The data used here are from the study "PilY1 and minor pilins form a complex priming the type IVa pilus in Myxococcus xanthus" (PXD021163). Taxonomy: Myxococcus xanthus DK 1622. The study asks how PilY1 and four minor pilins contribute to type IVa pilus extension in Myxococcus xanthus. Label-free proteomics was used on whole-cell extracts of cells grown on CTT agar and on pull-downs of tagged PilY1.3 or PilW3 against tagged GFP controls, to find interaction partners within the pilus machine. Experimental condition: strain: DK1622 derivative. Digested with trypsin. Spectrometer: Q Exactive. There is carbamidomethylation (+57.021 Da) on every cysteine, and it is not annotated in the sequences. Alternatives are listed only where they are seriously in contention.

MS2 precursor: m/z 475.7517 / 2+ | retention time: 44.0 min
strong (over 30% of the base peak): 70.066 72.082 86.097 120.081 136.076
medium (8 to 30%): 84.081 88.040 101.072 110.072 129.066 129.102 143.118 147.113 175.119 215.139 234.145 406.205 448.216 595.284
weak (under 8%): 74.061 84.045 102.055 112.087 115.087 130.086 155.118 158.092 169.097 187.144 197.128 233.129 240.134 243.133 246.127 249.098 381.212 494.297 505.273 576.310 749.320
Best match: ELIFTGDR
Match confidence: 98%
Runners-up: none close
Calculated mass: 949.4869 Da; Explained intensity: 41%; Bonds covered: 4 of 7; Protein match: 3-hydroxybutyryl-CoA dehydratase (crt, Q1D5U2)
Explained peaks: 74.061 T immonium, 84.045 E-H2O immonium, 86.097 L/I immonium, 88.040 D immonium, 102.055 a1+, 112.087 R-NH3 immonium, 120.081 F immonium, 158.092 y1-NH3+, 175.119 y1+, 215.139 a2+, 243.133 b2+, 448.216 y4+, 595.284 y5+